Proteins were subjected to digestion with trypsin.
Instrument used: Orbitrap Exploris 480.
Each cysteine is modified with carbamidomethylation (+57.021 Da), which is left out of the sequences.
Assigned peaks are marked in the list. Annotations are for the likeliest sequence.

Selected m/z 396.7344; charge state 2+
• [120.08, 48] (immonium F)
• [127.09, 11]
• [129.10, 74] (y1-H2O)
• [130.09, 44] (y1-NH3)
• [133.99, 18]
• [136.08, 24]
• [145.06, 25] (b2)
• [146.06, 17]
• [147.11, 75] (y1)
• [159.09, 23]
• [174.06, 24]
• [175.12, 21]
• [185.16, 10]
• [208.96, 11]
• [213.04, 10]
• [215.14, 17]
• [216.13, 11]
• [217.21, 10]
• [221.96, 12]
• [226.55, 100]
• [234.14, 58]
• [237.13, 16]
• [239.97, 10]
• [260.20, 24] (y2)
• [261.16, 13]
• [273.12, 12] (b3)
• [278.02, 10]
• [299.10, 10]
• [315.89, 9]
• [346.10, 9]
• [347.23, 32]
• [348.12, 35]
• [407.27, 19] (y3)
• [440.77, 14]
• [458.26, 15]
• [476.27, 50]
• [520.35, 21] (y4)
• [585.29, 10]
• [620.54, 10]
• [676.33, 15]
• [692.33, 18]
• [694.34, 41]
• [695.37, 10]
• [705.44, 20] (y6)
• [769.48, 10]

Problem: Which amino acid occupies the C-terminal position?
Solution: Lysine, symbol K.

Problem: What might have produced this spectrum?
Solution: SGQLFLK
Confidence: near certain, 99%
Alternatives: n/a